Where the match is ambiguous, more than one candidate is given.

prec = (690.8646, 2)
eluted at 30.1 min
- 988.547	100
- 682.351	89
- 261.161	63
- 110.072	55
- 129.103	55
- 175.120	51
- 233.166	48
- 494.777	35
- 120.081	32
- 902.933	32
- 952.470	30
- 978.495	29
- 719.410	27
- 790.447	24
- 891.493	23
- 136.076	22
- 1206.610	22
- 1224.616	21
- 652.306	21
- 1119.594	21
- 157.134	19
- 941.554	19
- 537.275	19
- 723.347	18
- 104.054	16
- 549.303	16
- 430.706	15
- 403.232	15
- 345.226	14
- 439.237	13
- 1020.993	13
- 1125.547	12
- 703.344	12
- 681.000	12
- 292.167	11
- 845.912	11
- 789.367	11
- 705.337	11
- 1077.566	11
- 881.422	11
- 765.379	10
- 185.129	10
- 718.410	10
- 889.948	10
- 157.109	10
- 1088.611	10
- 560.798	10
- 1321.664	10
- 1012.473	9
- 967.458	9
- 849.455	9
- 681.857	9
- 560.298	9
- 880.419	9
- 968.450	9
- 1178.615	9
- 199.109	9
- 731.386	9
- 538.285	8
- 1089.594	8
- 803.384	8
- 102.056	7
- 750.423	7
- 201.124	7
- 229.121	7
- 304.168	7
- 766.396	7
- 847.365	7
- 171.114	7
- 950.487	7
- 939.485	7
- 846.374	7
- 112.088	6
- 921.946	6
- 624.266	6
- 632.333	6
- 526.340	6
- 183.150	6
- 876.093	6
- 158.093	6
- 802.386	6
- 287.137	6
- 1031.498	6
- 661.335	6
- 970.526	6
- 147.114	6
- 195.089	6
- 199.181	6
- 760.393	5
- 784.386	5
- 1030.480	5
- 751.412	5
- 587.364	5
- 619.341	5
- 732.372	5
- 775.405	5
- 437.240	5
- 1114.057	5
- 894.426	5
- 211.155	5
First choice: RVLAFMMEVER, 99%
Modifications: none | Formula: C60H101N17O16S2 | Error: +6.7 ppm | Intensity explained: 26% | Bond coverage: 9 of 10 | Protein: Glutamine synthetase, type III (glnN, Q72CM5) | Location: 270-280 | Taxon: Nitratidesulfovibrio vulgaris | Observed mass: 1379.715 Da | Residues whose order the peaks leave open: A4-F5
Assignments:
y1 175.120
y2 304.168
y3 403.232
y8 1012.473
y9 1125.547
y10 1224.616
b5 587.364
b6 718.410
b7 849.455
b8 978.495
b9 1077.566
b10 1206.610
y1-H2O 157.109
y1-NH3 158.093
y2-NH3 287.137
a10 1178.615
parent-H2O²⁺ 681.857
parent-NH3²⁺ 682.351
immonium E 102.056
immonium M 104.054
immonium R-NH3 112.088
immonium F 120.081

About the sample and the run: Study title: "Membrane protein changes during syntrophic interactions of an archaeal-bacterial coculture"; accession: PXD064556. Species listed for the study: Nitratidesulfovibrio vulgaris str. Hildenborough and Methanococcus maripaludis S2. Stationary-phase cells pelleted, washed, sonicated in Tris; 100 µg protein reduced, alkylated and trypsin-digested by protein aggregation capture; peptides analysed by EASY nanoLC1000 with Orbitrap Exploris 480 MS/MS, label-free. Protease used: trypsin. The instrument in this experiment was Orbitrap Exploris 480; ions were fragmented by HCD.